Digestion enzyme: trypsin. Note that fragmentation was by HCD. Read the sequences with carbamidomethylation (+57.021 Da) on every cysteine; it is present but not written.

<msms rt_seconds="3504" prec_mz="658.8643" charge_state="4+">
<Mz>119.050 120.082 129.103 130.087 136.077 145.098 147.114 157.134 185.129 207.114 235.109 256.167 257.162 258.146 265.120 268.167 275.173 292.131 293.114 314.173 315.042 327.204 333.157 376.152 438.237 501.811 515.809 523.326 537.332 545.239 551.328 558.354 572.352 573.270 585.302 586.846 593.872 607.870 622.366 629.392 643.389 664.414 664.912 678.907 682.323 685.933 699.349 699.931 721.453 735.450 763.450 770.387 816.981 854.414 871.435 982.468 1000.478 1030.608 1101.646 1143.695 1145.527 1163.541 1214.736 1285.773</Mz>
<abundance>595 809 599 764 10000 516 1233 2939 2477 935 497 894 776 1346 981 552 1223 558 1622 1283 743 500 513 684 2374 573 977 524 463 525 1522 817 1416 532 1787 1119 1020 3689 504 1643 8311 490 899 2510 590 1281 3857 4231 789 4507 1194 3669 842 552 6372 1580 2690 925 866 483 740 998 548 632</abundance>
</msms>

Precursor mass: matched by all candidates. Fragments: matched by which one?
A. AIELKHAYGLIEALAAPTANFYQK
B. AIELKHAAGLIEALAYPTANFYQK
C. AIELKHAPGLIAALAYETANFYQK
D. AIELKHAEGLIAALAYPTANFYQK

Select C (AIELKHAPGLIAALAYETANFYQK).

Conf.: secure, 99%
Peak assignments:
147.114  y1
275.173  y2
438.237  y3
585.302  y4
699.349  y5
770.387  y6
871.435  y7
1000.478  y8
1163.541  y9
185.129  b2
314.173  b3
763.450  b7
1030.608  b10
515.809  b10^2
1143.695  b11
572.352  b11^2
1214.736  b12
607.870  b12^2
1285.773  b13
643.389  b13^2
699.931  b14^2
735.450  b15^2
816.981  b16^2
129.103  y1-H2O
130.087  y1-NH3
257.162  y2-H2O
258.146  y2-NH3
682.323  y5-NH3
854.414  y7-NH3
982.468  y8-H2O
1145.527  y9-H2O
573.270  y9-H2O^2
157.134  a2
207.114  internal AY-CO
235.109  internal AY
256.167  internal IAA
265.120  internal YE-CO
268.167  internal PGL
292.131  internal YQ
293.114  internal YE
327.204  internal AALA
333.157  internal ANF
523.326  internal PGLIAA
120.082  imm F
136.077  imm Y